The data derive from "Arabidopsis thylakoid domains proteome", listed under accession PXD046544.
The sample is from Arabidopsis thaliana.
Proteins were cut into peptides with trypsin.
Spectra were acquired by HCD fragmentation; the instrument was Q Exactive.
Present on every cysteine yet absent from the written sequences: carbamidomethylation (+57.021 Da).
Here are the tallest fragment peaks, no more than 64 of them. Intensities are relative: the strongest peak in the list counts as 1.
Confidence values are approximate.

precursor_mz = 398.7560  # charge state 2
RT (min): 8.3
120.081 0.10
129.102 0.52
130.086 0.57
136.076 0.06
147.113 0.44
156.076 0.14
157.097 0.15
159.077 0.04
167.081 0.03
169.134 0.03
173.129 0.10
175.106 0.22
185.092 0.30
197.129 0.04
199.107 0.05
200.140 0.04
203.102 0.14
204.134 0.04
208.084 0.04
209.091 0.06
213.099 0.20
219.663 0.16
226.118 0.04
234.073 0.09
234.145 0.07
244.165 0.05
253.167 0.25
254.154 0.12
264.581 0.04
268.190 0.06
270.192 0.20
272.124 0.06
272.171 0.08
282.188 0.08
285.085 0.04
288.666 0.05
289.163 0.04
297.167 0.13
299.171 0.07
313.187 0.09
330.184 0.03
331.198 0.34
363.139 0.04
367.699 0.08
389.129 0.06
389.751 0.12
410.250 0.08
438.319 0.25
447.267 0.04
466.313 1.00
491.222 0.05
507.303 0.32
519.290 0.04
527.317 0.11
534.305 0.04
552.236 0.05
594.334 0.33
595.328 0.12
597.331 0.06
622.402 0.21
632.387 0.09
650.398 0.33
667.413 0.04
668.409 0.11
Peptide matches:
  LRPVPSK | 80%
What each peak is:
ion	m/z
y1	147.113
y2	234.145
y3	331.198
y5	527.317
b2	270.192
b4	466.313
b5(2+)	282.188
b6	650.398
y1-H2O	129.102
y1-NH3	130.086
y3-H2O	313.187
b2-NH3	253.167
b6-H2O	632.387
a4	438.319
a6	622.402
prec-H2O(2+)	389.751
internal-PS-CO	157.097
internal-PS-H2O	167.081
internal-PV-CO	169.134
internal-PS	185.092
internal-PV	197.129